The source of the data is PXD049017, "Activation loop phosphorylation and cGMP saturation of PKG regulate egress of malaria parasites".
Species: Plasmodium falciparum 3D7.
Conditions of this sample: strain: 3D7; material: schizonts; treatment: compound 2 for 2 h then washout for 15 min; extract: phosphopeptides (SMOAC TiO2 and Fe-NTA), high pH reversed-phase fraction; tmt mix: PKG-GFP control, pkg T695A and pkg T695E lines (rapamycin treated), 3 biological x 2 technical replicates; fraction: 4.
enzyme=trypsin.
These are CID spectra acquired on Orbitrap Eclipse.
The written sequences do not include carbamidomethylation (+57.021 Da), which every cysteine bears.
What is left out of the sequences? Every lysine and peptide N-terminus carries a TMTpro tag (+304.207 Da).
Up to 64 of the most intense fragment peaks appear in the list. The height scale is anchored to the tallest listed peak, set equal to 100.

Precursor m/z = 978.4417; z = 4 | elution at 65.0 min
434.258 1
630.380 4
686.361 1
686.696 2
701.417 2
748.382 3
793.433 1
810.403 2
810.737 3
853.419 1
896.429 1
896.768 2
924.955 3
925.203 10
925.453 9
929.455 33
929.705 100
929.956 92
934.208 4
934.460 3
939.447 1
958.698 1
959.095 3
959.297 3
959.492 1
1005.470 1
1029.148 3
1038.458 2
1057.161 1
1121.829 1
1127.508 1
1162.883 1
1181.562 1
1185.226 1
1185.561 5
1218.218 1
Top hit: EIT(ph)AS(ph)EEEEGEGEGEREGEEEEEKK
Assignment confidence: 90%
PTMs: phosphorylation on T3 and phosphorylation on S5 | Chemical formula: C136[13C]21H253N33[15N]6O71P2 | Precursor mass error: -0.3 ppm | Explained intensity: 8% | Protein match: Heat shock protein 90 (PF3D7_0708400, Q8IC05) | Position in protein: 216-240 | Neutral mass: 3909.738 Da
Marked peaks: 793.43 -> y8²⁺; 686.36 -> y12³⁺; 748.38 -> y14³⁺; 810.40 -> y16³⁺; 853.42 -> y17³⁺; 896.43 -> y18³⁺; 939.45 -> y19³⁺; 434.26 -> b1; 630.38 -> b3-H3PO4; 701.42 -> b4-H3PO4; 686.70 -> y12³⁺ iso1; 810.74 -> y16³⁺ iso1; 896.77 -> y18³⁺ iso1